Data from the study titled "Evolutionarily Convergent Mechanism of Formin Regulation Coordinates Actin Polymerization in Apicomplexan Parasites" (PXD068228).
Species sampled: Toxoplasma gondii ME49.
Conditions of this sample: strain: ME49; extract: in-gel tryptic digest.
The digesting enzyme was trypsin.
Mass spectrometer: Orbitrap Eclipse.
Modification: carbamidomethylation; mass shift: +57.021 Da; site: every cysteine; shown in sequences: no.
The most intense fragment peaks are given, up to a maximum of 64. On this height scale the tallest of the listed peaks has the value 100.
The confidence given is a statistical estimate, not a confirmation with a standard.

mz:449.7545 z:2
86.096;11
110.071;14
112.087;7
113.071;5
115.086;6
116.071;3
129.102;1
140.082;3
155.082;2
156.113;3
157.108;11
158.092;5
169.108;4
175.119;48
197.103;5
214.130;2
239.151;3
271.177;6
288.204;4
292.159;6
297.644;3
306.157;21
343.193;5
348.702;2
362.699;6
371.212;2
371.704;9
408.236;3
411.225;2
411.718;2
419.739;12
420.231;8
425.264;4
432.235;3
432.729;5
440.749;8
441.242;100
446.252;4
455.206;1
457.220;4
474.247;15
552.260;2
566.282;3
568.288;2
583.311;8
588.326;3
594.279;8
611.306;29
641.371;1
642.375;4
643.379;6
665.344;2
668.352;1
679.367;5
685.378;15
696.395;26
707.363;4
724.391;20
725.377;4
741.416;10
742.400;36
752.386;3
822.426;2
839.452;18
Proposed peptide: RGPYHLR
Conf.: secure
Calculated mass: 897.4933 Da
Intensity explained: 78%
Taxon: Toxoplasma gondii
Measured neutral mass: 897.494 Da
Residues the ladder does not order: none
Fragment annotation:
86.096;11 "Imm-L/I"
110.071;14 "Imm-H"
112.087;7 "Imm-R-NH3"
113.071;5 "unknown"
115.086;6 "unknown"
116.071;3 "unknown"
129.102;1 "unknown"
140.082;3 "unknown"
155.082;2 "internal GP"
156.113;3 "unknown"
157.108;11 "y1-H2O"
158.092;5 "y1-NH3"
169.108;4 "unknown"
175.119;48 "y1"
197.103;5 "b2-NH3"
214.130;2 "b2"
239.151;3 "unknown"
271.177;6 "y2-NH3"
288.204;4 "y2"
292.159;6 "unknown"
297.644;3 "b5-NH3^2"
306.157;21 "b5^2"
343.193;5 "y5^2"
348.702;2 "unknown"
362.699;6 "b6^2"
371.212;2 "unknown"
371.704;9 "y6^2"
408.236;3 "y3-NH3"
411.225;2 "unknown"
411.718;2 "unknown"
419.739;12 "unknown"
420.231;8 "unknown"
425.264;4 "y3"
432.235;3 "unknown"
432.729;5 "unknown"
440.749;8 "parent-H2O^2"
441.242;100 "parent-NH3^2"
446.252;4 "a4"
455.206;1 "internal GPYH"
457.220;4 "b4-NH3"
474.247;15 "b4"
552.260;2 "unknown"
566.282;3 "unknown"
568.288;2 "unknown"
583.311;8 "a5"
588.326;3 "y4"
594.279;8 "b5-NH3"
611.306;29 "b5"
641.371;1 "unknown"
642.375;4 "unknown"
643.379;6 "unknown"
665.344;2 "unknown"
668.352;1 "y5-NH3"
679.367;5 "unknown"
685.378;15 "y5"
696.395;26 "a6"
707.363;4 "b6-NH3"
724.391;20 "b6"
725.377;4 "y6-NH3"
741.416;10 "unknown"
742.400;36 "y6"
752.386;3 "unknown"
822.426;2 "unknown"
839.452;18 "unknown"